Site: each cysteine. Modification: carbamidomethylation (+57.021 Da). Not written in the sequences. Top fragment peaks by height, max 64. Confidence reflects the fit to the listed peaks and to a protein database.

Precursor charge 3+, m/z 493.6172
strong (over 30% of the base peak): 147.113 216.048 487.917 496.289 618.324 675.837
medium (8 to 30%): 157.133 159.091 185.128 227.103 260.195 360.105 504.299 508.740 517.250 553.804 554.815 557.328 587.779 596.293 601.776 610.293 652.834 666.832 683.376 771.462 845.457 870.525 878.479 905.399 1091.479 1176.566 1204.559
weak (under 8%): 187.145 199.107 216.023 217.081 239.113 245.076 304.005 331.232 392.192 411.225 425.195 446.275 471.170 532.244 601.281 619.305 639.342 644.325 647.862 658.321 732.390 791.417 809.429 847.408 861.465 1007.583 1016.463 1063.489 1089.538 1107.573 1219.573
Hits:
- IAWTHVTIPEALK (confident)
Modified residues: none
Formula: C70H111N17O18
Precursor error: +0.3 ppm
Explained intensity: 29%
Cleavages seen: 11 of 12
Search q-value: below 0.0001
Taxon: Bos taurus
Neutral mass: 1477.830 Da
Residues the ladder does not order: P9-E10
Ions assigned:
y1	147.113
y2	260.195
y3	331.232
y5	557.328
y7	771.462
y8	870.525
y9	1007.583
y9^2	504.299
y10^2	554.815
y11^2	647.862
y12^2	683.376
b2	185.128
b7	809.429
y11-NH3^2	639.342
b7-H2O	791.417
a2	157.133
internal IPEA	411.225
internal WTH	425.195
imm. W	159.091

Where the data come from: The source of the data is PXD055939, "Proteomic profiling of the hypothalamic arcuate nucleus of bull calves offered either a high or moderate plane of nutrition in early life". The material is from Bos taurus. Tissue homogenised with beads, protein extracted and digested with the PreOmics iST kit; peptides in 3% acetonitrile/0.1% formic acid analysed by label-free nanoLC-MS/MS on an M-Class UPLC coupled to a Q Exactive HF-X; MaxQuant/Andromeda search. Experimental condition: material: hypothalamic arcuate nucleus. Cleavage enzyme: trypsin. Fragmentation = HCD.